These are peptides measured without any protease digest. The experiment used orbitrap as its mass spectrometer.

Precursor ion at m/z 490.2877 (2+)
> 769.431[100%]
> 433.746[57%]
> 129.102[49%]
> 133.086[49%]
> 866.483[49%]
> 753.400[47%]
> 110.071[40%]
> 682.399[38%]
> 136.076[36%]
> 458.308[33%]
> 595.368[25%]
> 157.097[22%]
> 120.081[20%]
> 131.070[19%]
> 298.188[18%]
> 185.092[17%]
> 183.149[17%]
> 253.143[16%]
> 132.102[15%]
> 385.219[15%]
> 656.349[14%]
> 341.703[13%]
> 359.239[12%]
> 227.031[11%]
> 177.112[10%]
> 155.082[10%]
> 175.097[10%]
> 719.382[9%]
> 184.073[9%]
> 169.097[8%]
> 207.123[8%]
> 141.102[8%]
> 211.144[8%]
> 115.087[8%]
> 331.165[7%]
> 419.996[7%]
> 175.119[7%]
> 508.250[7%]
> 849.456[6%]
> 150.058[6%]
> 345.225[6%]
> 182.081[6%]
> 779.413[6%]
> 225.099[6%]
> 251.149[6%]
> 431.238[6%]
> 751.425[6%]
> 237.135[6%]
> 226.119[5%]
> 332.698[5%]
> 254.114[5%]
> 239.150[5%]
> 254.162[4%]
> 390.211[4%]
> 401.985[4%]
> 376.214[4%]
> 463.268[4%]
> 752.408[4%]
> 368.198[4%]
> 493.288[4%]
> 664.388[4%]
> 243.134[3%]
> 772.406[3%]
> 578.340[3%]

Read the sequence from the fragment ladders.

Neutral mass 978.561 Da (precursor m/z 490.2877, 2+).

Reading from the C-terminal end, the y series starts at water plus a proton (19.018):
y1 132.102: +113.084 = L/I
y3 359.239: +227.137 = maybe A + R, or L/I + N, or Q + V; order not shown
y4 458.308: +99.069 = V
y5 595.368: +137.060 = H
y6 682.399: +87.031 = S
y7 769.431: +87.032 = S
y8 866.483: +97.052 = P
MH+ exceeds the last y ion by 113.09, corresponding to L/I

Sequence with mass gaps: LPSSHV[227.137 Da]L. Any L could be I.

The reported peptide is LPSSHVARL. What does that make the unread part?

227.137 = AR (calculated 227.138)
Total: 978.561 Da calculated, 978.561 Da from the precursor.

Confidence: very strong
Interpreted peaks: Imm-H at 110.071; y1 at 132.102; int(PS-CO) at 157.097; a2 at 183.149; int(PS) at 185.092; b2 at 211.144; int(SH) at 225.099; int(HV) at 237.135; y5²⁺ at 298.188; y6-H2O²⁺ at 332.698; y6²⁺ at 341.703; y3 at 359.239; y7-H2O²⁺ at 376.214; y7²⁺ at 385.219; y8²⁺ at 433.746; y4 at 458.308; int(PSSHV) at 508.250; y5-NH3 at 578.340; y5 at 595.368; y6-H2O at 664.388; y6 at 682.399; y7-H2O at 751.425; y7-NH3 at 752.408; y7 at 769.431; y8-NH3 at 849.456; y8 at 866.483